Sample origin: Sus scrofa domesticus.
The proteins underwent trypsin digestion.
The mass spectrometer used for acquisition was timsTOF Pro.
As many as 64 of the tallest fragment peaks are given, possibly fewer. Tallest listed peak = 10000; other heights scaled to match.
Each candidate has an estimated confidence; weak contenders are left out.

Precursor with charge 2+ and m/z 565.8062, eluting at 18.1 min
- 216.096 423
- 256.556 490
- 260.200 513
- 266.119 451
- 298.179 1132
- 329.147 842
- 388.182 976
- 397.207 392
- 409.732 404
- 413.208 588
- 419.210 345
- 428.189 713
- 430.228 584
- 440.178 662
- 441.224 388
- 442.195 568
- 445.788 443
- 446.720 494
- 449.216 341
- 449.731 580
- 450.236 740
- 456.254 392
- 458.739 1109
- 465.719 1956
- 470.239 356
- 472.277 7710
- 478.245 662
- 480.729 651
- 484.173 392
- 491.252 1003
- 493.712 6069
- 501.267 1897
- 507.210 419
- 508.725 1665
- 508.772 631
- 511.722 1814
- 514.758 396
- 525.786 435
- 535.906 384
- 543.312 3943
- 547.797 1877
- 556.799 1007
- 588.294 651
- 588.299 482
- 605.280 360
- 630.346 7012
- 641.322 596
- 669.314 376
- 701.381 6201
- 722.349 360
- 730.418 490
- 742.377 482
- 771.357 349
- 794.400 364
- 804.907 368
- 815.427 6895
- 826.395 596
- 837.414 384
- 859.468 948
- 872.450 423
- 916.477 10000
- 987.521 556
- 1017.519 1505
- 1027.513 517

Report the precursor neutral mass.
Result 1129.598 Da; calc: (m/z − 1.00728) × 2.

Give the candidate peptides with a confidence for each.
- LTTNASAPDLK: confident, 99%

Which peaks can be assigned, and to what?
y2 260.200, y4 472.277, y5 543.312, y6 630.346, y7 701.381, y8 815.427, y9 916.477, y9²⁺ 458.739, y10 1017.519, b4 430.228, b5 501.267, b6 588.299, y9-H2O²⁺ 449.731, b3-H2O 298.179, b4-NH3 413.208, b7-H2O 641.322, precursor-H2O²⁺ 556.799, int(TN) 216.096, int(TTNA) 388.182, int(APDL) 397.207